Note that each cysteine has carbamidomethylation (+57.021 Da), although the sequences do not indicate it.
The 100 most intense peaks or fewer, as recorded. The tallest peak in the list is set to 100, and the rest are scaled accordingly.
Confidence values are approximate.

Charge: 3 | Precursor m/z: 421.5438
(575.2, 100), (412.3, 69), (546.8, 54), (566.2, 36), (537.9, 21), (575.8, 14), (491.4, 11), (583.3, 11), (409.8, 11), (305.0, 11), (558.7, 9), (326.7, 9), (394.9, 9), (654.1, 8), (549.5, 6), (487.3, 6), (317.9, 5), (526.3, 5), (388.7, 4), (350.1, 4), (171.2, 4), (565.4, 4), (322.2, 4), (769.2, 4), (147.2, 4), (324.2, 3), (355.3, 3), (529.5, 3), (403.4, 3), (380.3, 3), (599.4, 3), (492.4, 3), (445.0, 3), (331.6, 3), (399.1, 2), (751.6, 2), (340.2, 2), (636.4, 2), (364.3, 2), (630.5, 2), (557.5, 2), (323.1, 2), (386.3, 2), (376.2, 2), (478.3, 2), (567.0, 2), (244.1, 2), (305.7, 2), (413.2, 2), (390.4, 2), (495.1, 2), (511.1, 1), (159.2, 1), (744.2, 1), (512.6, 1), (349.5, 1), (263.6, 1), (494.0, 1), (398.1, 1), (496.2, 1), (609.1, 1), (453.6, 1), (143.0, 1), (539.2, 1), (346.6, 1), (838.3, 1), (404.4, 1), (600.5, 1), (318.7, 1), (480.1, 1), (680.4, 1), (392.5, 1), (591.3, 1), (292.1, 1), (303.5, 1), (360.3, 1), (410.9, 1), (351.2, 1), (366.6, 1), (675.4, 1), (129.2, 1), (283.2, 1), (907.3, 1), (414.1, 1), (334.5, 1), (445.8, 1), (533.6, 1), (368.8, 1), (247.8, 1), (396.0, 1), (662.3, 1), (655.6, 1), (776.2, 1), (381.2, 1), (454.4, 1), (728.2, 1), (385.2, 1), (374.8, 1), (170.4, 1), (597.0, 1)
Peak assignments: 147.2 (y1+ +K), 526.3 (y4+ +TYD), 583.3 (y5+ +G), 546.8 (y9++), 575.2 (y10++ +G), 171.2 (b2+ +LG), 305.0 (b5++ +WHD), 558.7 (b10++), 537.9 (y9-H2O++), 566.2 (y10-H2O++ or y5-NH3+)
Likeliest peptide: LGWHDAGTYDK
ID confidence: 99%
Modified residues: none
Formula: C57H79N15O18
Calculated mass: 1261.5728 Da
Precursor error: +29.1 ppm
Intensity explained: 48%
Backbone bonds with an ion: 6 of 10
Observed mass: 1261.610 Da
Residues whose order the peaks leave open: W3-D5, T8-D10

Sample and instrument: organism=Oryza sativa. Shotgun proteogenomics of undifferentiated cultured rice cells to build a proteome database that maps peptides to the rice genome and finds novel gene features. Tryptic digests were analysed unfractionated or after strong cation exchange or isoelectric focusing fractionation. Tryptic digests of cultured rice cell proteins, optionally fractionated by SCX or IEF; nanoLC-MS/MS on an LTQ Orbitrap hybrid ion trap-orbitrap. Recorded for this sample: material: undifferentiated cultured cells; extract: tryptic digest; fraction: SCX fraction 5. The protease used was trypsin. For these measurements the instrument was LTQ Orbitrap. Fragment tolerance: 0.5 m/z.